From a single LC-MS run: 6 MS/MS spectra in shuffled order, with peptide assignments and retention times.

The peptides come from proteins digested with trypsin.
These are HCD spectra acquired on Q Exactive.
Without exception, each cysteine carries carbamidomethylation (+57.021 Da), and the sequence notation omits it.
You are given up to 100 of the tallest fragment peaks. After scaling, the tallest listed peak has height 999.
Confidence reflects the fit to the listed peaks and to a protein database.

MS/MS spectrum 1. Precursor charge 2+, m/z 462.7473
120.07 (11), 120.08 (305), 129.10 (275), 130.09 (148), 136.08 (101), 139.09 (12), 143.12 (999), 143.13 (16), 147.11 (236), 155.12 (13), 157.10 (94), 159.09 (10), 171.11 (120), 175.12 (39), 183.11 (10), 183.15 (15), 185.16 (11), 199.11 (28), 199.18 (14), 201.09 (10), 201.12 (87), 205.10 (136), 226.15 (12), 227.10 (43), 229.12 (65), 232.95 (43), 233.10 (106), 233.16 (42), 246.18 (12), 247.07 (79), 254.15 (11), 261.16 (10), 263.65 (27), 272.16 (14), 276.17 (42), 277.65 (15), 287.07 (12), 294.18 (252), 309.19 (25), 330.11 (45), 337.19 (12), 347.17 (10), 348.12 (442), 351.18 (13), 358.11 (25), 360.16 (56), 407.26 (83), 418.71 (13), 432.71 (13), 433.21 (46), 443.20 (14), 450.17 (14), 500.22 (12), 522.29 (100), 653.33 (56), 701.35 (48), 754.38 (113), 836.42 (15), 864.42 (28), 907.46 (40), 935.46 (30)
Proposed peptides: {"GITMDLFK": "firm, 99%"}
Marked peaks: 147.11 is y1; 294.18 is y2; 407.26 is y3; 522.29 is y4; 653.33 is y5; 754.38 is y6; 171.11 is b2; 272.16 is b3; 129.10 is y1-H2O; 130.09 is y1-NH3; 276.17 is y2-H2O; 254.15 is b3-H2O; 500.22 is b5-H2O; 143.12 is a2; 201.12 is internal DL-CO; 205.10 is internal TM-CO; 229.12 is internal DL; 233.10 is internal TM; 233.16 is internal LF-CO; 247.07 is internal MD; 261.16 is internal LF; 330.11 is internal TMD-H2O; 348.12 is internal TMD; 360.16 is internal MDL; 120.08 is immonium F
Recorded at 71.9 min

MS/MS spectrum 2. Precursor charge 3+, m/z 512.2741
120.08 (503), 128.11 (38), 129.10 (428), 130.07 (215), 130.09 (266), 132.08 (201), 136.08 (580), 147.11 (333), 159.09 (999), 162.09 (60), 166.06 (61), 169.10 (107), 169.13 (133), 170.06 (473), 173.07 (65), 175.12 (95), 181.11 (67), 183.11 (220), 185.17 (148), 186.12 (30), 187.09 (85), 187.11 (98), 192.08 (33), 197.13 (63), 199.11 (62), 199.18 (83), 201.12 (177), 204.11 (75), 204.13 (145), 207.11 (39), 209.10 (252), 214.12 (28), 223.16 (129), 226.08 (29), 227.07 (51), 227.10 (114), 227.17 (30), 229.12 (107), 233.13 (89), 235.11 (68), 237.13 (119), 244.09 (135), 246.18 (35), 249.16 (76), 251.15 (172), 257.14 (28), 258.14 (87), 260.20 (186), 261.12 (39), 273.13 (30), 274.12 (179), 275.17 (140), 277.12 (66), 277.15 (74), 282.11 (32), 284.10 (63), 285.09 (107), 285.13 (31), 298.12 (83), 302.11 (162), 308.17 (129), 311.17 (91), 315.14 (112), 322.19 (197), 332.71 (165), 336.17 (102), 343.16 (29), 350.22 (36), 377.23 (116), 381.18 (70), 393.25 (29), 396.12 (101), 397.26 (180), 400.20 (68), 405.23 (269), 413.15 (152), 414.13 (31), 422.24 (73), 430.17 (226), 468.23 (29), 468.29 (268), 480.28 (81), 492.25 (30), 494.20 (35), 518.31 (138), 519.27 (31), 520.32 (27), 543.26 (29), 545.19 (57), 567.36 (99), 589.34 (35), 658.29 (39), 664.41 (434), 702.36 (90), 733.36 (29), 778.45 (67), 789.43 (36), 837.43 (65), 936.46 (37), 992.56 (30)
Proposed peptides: {"LDWQDVNPVAHIK": "firm, 99%"}
Marked peaks: 147.11 is y1; 260.20 is y2; 397.26 is y3; 468.29 is y4; 567.36 is y5; 664.41 is y6; 332.71 is y6 2+; 778.45 is y7; 992.56 is y9; 229.12 is b2; 543.26 is b4; 658.29 is b5; 129.10 is y1-H2O; 130.09 is y1-NH3; 702.36 is y12-H2O 2+; 201.12 is a2; 308.17 is internal VAH; 311.17 is internal VNP; 322.19 is internal AHI; 343.16 is internal QDV; 405.23 is internal PVAH; 430.17 is internal DWQ; 518.31 is internal PVAHI; 159.09 is immonium W
Recorded at 71.5 min

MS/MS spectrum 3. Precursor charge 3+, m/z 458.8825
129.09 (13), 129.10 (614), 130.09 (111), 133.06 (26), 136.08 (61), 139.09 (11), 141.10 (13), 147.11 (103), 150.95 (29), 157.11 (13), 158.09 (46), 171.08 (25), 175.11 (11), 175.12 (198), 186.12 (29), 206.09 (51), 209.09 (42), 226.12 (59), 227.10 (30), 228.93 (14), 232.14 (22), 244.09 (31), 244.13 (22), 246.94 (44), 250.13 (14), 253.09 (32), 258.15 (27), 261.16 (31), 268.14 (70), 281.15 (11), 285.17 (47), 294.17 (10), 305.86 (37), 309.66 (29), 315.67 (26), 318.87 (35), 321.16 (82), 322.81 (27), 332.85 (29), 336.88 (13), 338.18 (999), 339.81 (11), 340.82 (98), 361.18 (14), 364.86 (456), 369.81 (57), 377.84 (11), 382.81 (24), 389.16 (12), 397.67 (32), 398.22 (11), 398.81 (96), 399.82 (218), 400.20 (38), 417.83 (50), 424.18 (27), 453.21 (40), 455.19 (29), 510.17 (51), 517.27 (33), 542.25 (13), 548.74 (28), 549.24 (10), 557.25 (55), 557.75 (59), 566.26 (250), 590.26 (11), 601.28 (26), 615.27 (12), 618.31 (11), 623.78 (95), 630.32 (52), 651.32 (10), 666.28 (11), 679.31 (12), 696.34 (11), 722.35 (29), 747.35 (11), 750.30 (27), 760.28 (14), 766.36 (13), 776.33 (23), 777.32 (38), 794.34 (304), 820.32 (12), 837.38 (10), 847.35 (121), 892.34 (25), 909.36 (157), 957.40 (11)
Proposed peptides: {"KDQRPCHDYR": "firm, 99%"}
Marked peaks: 175.12 is y1; 338.18 is y2; 453.21 is y3; 590.26 is y4; 750.30 is y5; 847.35 is y6; 424.18 is y6 2+; 566.26 is y8 2+; 377.84 is y8 3+; 623.78 is y9 2+; 244.13 is b2; 157.11 is y1-H2O; 158.09 is y1-NH3; 321.16 is y2-NH3; 557.25 is y8-H2O 2+; 557.75 is y8-NH3 2+; 615.27 is y9-NH3 2+; 226.12 is b2-H2O; 227.10 is b2-NH3; 400.20 is internal DQR; 510.17 is internal PCHD; 542.25 is internal QRPC; 136.08 is immonium Y
Recorded at 19.6 min

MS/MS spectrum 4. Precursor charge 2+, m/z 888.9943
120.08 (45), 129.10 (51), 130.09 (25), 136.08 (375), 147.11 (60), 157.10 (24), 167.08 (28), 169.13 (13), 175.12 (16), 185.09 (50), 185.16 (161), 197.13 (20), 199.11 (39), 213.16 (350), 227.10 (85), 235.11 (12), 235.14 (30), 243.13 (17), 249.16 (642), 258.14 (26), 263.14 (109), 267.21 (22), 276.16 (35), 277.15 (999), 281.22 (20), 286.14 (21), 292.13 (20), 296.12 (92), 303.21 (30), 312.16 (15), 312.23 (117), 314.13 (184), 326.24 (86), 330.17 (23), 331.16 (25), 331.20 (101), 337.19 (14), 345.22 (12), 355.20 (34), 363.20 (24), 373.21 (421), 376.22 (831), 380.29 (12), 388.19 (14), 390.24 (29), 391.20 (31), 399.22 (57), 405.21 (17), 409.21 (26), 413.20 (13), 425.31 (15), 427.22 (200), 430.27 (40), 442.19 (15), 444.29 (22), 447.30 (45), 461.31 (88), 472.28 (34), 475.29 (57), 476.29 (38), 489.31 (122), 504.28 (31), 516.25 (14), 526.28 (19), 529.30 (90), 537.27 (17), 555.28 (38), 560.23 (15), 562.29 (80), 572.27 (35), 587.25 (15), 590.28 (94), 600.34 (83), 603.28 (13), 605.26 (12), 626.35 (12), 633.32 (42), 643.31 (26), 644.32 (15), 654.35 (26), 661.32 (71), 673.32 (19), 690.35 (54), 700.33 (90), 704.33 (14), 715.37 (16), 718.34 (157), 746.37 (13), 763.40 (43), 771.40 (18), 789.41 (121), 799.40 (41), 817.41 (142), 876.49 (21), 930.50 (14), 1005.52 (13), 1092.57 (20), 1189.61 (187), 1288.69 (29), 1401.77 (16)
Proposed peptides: {"YIVLVPSELYAGVPEK": "firm, 99%"}
Marked peaks: 147.11 is y1; 276.16 is y2; 373.21 is y3; 472.28 is y4; 529.30 is y5; 600.34 is y6; 763.40 is y7; 876.49 is y8; 1005.52 is y9; 1092.57 is y10; 1189.61 is y11; 1288.69 is y12; 1401.77 is y13; 277.15 is b2; 376.22 is b3; 489.31 is b4; 129.10 is y1-H2O; 130.09 is y1-NH3; 258.14 is y2-H2O; 355.20 is y3-H2O; 746.37 is y7-NH3; 249.16 is a2; 461.31 is a4; 157.10 is internal GV; 167.08 is internal PS-H2O; 169.13 is internal VP-CO; 185.09 is internal PS; 185.16 is internal IV-CO; 197.13 is internal VP; 199.11 is internal PE-CO; 213.16 is internal IV; 227.10 is internal PE; 235.11 is internal YA; 243.13 is internal EL; 292.13 is internal YAG; 296.12 is internal PSE-H2O; 312.16 is internal SEL-H2O; 312.23 is internal VLV; 314.13 is internal PSE; 326.24 is internal IVL; 330.17 is internal SEL; 391.20 is internal YAGV; 405.21 is internal LYAG; 413.20 is internal VPSE; 425.31 is internal IVLV; 427.22 is internal PSEL; 590.28 is internal PSELY; 661.32 is internal PSELYA; 136.08 is immonium Y
Recorded at 77.7 min

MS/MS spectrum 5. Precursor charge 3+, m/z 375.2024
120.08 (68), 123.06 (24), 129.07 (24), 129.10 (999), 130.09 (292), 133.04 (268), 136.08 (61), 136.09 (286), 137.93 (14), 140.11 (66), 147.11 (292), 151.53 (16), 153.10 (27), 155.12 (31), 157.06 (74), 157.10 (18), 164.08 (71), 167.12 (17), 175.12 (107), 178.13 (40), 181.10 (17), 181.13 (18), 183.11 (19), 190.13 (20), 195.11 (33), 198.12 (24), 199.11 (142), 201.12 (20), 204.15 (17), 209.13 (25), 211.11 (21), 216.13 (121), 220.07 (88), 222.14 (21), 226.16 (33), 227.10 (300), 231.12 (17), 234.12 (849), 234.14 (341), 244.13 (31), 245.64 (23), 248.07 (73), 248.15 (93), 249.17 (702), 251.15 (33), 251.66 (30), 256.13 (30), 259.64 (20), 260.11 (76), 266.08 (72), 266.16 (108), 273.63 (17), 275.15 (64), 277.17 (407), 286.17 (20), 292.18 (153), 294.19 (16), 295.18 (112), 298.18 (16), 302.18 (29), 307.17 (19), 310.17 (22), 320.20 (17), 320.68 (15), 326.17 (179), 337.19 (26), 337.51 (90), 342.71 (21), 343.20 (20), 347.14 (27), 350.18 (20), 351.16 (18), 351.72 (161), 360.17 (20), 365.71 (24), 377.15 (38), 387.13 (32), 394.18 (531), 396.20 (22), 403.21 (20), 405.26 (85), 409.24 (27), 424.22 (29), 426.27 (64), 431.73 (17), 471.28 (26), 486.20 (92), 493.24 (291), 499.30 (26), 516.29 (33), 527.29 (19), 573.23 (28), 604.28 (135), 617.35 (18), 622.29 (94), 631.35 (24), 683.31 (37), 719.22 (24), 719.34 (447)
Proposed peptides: {"(+26)-IHKPEVCSK": "good, 85%", "other": "speculative, 15%"}
Marked peaks: 147.11 is y1; 234.14 is y2; 394.18 is y3; 493.24 is y4; 622.29 is y5; 719.34 is y6; 360.17 is y6 2+; 424.22 is y7 2+; 140.11 is b1; 277.17 is b2; 405.26 is b3; 251.66 is b4 2+; 631.35 is b5; 365.71 is b6 2+; 129.10 is y1-H2O; 130.09 is y1-NH3; 216.13 is y2-H2O; 377.15 is y3-NH3; 604.28 is y5-H2O; 351.16 is y6-H2O 2+; 307.17 is b5-H2O 2+; 249.17 is a2; 199.11 is internal PE-CO; 220.07 is internal CS-CO; 226.16 is internal KP; 227.10 is internal PE; 248.07 is internal CS; 260.11 is internal VC; 266.16 is internal HK; 326.17 is internal PEV; 347.14 is internal VCS; 486.20 is internal PEVC; 573.23 is internal PEVCS; 133.04 is immonium C(cam)
Recorded at 24.3 min

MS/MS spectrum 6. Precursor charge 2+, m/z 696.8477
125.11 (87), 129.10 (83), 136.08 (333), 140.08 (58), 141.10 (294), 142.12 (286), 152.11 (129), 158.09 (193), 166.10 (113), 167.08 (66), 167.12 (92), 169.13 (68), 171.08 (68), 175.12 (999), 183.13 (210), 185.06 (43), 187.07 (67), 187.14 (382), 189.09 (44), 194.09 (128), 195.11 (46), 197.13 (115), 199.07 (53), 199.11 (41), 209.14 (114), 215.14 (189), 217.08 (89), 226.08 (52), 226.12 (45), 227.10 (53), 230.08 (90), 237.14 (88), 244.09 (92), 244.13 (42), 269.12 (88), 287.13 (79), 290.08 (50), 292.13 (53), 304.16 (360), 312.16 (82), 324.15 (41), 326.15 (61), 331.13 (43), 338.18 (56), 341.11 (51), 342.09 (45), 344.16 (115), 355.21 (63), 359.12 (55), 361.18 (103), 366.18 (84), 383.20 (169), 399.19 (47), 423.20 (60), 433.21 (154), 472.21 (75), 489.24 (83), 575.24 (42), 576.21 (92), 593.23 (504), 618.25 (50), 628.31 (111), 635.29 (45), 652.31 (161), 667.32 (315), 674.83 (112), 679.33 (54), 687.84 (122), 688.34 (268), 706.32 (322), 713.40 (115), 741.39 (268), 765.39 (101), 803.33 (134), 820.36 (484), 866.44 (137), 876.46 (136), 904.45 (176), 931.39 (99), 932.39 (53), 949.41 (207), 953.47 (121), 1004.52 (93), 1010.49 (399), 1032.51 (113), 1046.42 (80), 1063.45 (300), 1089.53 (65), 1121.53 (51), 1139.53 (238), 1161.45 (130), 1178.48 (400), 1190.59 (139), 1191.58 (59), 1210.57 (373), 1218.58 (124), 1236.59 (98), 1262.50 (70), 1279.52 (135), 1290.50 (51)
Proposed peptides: {"(+26)-RAEGSTLYQGER": "good, 90%"}
Marked peaks: 175.12 is y1; 304.16 is y2; 361.18 is y3; 489.24 is y4; 652.31 is y5; 765.39 is y6; 866.44 is y7; 953.47 is y8; 1010.49 is y9; 1139.53 is y10; 1210.57 is y11; 183.13 is b1; 383.20 is b3; 628.31 is b6; 741.39 is b7; 904.45 is b8; 1032.51 is b9; 1089.53 is b10; 1218.58 is b11; 158.09 is y1-NH3; 287.13 is y2-NH3; 344.16 is y3-NH3; 472.21 is y4-NH3; 1121.53 is y10-H2O; 237.14 is b2-NH3; 366.18 is b3-NH3; 423.20 is b4-NH3; 355.21 is a3; 713.40 is a7; 876.46 is a8; 1004.52 is a9; 687.84 is precursor-H2O 2+; 688.34 is precursor-NH3 2+; 171.08 is internal ST-H2O; 187.07 is internal EG; 187.14 is internal TL-CO; 189.09 is internal ST; 197.13 is internal TL-H2O; 215.14 is internal TL; 292.13 is internal YQ; 136.08 is immonium Y
Recorded at 31.7 min